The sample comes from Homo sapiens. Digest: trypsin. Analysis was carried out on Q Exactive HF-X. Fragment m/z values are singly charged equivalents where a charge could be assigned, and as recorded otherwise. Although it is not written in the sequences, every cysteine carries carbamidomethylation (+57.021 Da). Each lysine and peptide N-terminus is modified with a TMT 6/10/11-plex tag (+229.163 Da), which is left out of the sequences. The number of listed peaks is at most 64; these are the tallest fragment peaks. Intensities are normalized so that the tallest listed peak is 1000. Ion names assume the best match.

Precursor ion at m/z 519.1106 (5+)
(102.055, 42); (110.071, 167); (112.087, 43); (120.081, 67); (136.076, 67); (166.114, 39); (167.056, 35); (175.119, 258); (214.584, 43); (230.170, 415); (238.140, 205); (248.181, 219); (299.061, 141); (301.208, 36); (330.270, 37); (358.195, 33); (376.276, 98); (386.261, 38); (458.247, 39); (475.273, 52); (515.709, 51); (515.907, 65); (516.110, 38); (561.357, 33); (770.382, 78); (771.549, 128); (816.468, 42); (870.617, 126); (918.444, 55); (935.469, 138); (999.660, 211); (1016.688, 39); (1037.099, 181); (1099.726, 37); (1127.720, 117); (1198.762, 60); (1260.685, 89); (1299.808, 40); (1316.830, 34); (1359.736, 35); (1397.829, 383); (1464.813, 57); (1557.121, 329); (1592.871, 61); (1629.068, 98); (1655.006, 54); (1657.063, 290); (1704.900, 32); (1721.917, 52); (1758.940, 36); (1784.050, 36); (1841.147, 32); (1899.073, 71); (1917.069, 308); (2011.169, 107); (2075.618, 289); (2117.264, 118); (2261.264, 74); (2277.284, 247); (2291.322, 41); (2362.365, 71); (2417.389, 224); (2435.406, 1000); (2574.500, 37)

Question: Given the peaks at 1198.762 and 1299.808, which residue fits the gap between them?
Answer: The residue matching the gap of 101.046 is threonine (T), residue mass 101.048.

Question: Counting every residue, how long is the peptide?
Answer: Length: 17 residues.

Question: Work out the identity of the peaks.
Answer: 175.119 is y1+, 166.114 is y2++, 475.273 is y4+, 238.140 is y4++, 935.469 is y8+, 1464.813 is y11+, 1592.871 is y12+, 1721.917 is y13+, 2291.322 is y16+, 301.208 is b1+, 771.549 is b3+, 870.617 is b4+, 999.660 is b5+, 1127.720 is b6+, 1198.762 is b7+, 1299.808 is b8+, 1657.063 is b9+, 1841.147 is b11+, 2117.264 is b13+, 458.247 is y4-NH3+, 918.444 is y8-NH3+, 1704.900 is y13-NH3+, 1099.726 is a6+, 1629.068 is a9+, 515.709 is precursor-NH3^5, 102.055 is imm E, 112.087 is imm R-NH3, 120.081 is imm F, 230.170 is whole tag, 515.907 is precursor-NH3^5 M+1, 516.110 is precursor-NH3^5 M+2

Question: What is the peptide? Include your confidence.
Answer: AIKVEQATKPSFESGRR - 0.99